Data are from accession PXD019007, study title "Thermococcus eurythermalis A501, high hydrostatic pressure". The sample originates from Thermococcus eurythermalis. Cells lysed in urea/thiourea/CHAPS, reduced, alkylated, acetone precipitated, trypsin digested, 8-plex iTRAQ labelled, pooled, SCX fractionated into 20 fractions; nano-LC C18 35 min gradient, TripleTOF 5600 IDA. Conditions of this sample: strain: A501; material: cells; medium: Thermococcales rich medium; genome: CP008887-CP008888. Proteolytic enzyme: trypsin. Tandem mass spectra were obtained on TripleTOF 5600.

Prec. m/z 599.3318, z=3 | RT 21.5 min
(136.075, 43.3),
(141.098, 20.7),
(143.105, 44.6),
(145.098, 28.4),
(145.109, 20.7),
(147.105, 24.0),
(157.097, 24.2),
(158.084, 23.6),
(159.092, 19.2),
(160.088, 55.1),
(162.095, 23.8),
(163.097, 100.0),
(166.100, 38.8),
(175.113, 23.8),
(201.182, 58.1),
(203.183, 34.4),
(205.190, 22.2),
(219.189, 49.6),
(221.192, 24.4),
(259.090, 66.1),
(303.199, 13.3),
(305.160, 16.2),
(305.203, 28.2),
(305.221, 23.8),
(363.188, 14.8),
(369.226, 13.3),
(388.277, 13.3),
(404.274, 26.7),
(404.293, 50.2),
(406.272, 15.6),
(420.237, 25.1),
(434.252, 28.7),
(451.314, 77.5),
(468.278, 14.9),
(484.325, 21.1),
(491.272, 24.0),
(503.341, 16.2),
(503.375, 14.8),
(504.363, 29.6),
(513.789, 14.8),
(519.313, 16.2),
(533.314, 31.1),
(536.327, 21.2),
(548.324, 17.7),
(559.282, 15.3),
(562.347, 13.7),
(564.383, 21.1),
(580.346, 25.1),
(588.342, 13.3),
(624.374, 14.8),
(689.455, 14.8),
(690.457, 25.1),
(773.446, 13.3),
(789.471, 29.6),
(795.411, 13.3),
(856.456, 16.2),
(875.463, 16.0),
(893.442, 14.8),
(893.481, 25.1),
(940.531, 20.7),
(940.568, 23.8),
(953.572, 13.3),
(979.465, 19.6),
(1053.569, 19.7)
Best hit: [+304.2054]-GDLGVEMPIEK[+304.2054], probability 40%
Annotated peaks: y1 451.314, a3 562.347, b6 875.463